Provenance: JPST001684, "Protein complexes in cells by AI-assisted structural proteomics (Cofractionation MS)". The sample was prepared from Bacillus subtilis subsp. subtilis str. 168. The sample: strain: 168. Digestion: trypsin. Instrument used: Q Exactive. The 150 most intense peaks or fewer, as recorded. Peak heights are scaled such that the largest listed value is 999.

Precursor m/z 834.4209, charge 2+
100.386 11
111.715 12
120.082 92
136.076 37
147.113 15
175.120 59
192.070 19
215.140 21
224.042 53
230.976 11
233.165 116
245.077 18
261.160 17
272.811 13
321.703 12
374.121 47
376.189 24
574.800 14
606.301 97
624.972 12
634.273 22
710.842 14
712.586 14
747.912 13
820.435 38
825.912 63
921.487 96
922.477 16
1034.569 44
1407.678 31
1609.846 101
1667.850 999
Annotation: y(1) 175.120 | y(5) 606.301 | y(7) 820.435 | y(8) 921.487 | y(9) 1034.569 | y(12) 1407.678 | b(2) 261.160 | b(3) 376.189 | b(5) 634.273 | a(2) 233.165 | precursor-NH3++ 825.912 | DEE internal 374.121 | Imm-F 120.082 | Imm-Y 136.076
Putative peptide: FIDEEITTLPNGYR, firm
PTMs: none
Theoretical neutral mass: 1666.8203 Da
Explained intensity: 36%
From protein: Uncharacterized protein YwbC (ywbC, P39586)
Taxon: Bacillus subtilis